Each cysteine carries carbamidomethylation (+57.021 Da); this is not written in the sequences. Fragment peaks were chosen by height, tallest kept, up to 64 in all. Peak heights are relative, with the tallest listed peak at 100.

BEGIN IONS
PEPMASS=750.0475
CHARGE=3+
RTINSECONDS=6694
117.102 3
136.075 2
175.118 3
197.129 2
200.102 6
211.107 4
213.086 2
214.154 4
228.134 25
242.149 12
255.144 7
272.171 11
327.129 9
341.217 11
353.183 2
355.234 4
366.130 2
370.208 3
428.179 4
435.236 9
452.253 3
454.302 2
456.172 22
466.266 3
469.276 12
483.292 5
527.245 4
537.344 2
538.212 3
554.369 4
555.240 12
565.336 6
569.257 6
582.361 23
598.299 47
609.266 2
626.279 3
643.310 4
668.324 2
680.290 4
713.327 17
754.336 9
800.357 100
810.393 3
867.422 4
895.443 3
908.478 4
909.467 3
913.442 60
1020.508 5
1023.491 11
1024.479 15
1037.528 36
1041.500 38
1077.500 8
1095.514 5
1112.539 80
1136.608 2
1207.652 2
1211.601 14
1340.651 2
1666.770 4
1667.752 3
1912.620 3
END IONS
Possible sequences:
  VQLQLPDNEVAQISDYYPR [0.99]
Calculated monoisotopic mass: 2247.1172 Da | Cleavages seen: 15 of 18 | Measured neutral mass: 2247.121 Da | Stretches of unproven order: V1-Q2, P6-N8
Marked peaks: 136.08 imm(Y); 175.12 y1; 200.10 internal AQ; 211.11 b2-NH3; 213.09 internal PD; 214.15 internal QL-CO; 228.13 b2; 242.15 internal QL; 255.14 y2-NH3; 272.17 y2; 327.13 internal PDN; 341.22 b3; 355.23 internal LQL; 366.13 internal SDY; 370.21 internal QLQ; 435.24 y3; 452.25 b4-NH3; 456.17 internal PDNE; 469.28 b4; 483.29 internal QLQL; 554.37 a5; 555.24 internal PDNEV; 565.34 b5-NH3; 582.36 b5; 598.30 y4; 626.28 internal PDNEVA; 713.33 y5; 800.36 y6; 895.44 y7-H2O; 908.48 b8; 913.44 y7; 1020.51 b9-NH3; 1023.49 y8-H2O; 1024.48 y8-NH3; 1037.53 b9; 1041.50 y8; 1095.51 y9-NH3; 1112.54 y9; 1136.61 b10; 1211.60 y10; 1340.65 y11; 1666.77 y14

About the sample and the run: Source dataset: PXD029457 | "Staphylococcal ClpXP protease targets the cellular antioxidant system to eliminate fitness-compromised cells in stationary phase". The sample was prepared from Staphylococcus aureus. 100 µg protein reduced (DTT), alkylated (iodoacetamide), trypsin digested, C18 cleaned; 500 ng on 50 cm PepMap C18 nanoLC, 155 min gradient; Orbitrap Fusion Lumos DDA, HCD, MS1 120k, MS2 30k. Enzyme used for proteolysis: trypsin. Run on Orbitrap Fusion Lumos.